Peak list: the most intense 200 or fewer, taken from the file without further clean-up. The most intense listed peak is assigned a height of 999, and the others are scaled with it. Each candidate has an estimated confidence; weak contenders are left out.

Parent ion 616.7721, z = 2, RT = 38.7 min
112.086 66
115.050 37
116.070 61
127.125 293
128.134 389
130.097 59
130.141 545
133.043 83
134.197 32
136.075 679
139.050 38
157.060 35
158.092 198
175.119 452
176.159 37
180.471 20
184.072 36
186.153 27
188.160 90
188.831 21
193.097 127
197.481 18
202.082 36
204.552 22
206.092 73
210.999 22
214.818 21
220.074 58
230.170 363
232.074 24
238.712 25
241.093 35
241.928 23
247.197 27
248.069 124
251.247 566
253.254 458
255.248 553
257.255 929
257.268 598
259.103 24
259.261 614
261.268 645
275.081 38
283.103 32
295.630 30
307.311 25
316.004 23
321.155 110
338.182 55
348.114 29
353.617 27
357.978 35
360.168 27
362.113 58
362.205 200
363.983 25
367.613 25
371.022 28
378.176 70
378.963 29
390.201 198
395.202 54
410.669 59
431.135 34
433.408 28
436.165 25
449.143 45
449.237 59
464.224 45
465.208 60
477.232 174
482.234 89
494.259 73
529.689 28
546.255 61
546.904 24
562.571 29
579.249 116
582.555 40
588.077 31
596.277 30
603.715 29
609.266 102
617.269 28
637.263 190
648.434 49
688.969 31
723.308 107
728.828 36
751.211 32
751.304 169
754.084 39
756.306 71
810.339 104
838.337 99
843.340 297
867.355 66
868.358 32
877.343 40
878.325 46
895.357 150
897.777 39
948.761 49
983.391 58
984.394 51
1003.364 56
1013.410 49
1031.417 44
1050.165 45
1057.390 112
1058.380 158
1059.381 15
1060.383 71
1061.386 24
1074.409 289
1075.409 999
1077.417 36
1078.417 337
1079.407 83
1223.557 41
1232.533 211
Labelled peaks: 175.12 = y1 +R | 338.18 = y2 +Y | 395.20 = y3 +G | 482.23 = y4 +S | 596.28 = y5 +N | 756.31 = y6 +C[+57.0215] | 843.34 = y7 +S | 390.20 = b1 +[+229.1629]-C[+57.0215] | 477.23 = b2 +S | 637.26 = b3 +C[+57.0215] | 751.30 = b4 +N | 838.34 = b5 +S | 895.36 = b6 +G | 158.09 = y1-NH3 | 321.16 = y2-NH3 | 378.18 = y3-NH3 | 464.22 = y4-H2O | 465.21 = y4-NH3 | 579.25 = y5-NH3 | 877.34 = b6-H2O | 878.33 = b6-NH3 | 362.21 = a1 | 449.24 = a2 | 609.27 = a3 | 723.31 = a4 | 810.34 = a5 | 1232.53 = parent | 241.09 = internal NSG-H2O | 259.10 = internal NSG | 362.11 = internal SC[+57.0215]N | 449.14 = internal SC[+57.0215]NS | 112.09 = immonium R-NH3 | 133.04 = immonium C(cam) | 136.08 = immonium Y | 230.17 = whole tag | 127.13 = tag reporter | 128.13 = tag reporter | 130.14 = tag reporter
Call: [+229.1629]-C[+57.0215]SC[+57.0215]NSGYR
Match confidence: confident
Chemical formula: C45[13C]4H78N15[15N]O17S2; Precursor mass error: +1.6 ppm; Matched intensity: 40%; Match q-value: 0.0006; Stretches of unproven order: none

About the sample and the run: The sample was sourced from Mytilus galloprovincialis. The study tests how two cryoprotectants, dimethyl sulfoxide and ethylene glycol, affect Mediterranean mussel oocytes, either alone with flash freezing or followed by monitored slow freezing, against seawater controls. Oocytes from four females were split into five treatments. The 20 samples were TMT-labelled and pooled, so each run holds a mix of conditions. Sample conditions: material: oocytes; multiplexed conditions: seawater control, DMSO 1.5 M, ethylene glycol 1.5 M, each cryoprotectant with flash freezing or monitored slow freezing; fraction: 2. The sample was digested using trypsin. For these measurements the instrument was LTQ Orbitrap Elite.